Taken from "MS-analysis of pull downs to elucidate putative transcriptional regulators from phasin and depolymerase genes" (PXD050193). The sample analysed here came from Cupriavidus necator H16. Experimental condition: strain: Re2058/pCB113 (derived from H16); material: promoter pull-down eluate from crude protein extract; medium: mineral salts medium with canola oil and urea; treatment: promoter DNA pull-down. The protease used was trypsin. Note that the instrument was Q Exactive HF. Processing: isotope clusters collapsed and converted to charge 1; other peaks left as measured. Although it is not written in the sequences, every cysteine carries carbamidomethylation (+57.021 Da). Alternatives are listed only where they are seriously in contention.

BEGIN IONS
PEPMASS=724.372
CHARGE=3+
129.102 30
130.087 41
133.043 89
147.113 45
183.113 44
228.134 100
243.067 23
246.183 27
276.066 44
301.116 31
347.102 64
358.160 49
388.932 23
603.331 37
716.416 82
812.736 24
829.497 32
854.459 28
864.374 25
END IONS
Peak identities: {"147.113": "y1+", "246.183": "y2+", "603.331": "y5+", "716.416": "y6+", "829.497": "y7+", "228.134": "b3+", "129.102": "y1-H2O+", "130.087": "y1-NH3+", "276.066": "internal CD", "301.116": "internal NDA", "347.102": "internal ACD", "358.160": "internal IDE", "133.043": "imm(C(cam))"}
Putative peptide: GAVLNVNDAAACDALIDEIVK
How sure: probable, 90%
Modified residues: only the fixed ones | Formula: C92H155N25O33S | Calculated mass: 2170.0940 Da | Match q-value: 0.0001 | Source protein: 3-oxoacyl-[acyl-carrier-protein] reductase (fabG, Q0K8M1) | Residues: 60-80 | Residues the ladder does not order: G1-V3, L4-A14, D17-I19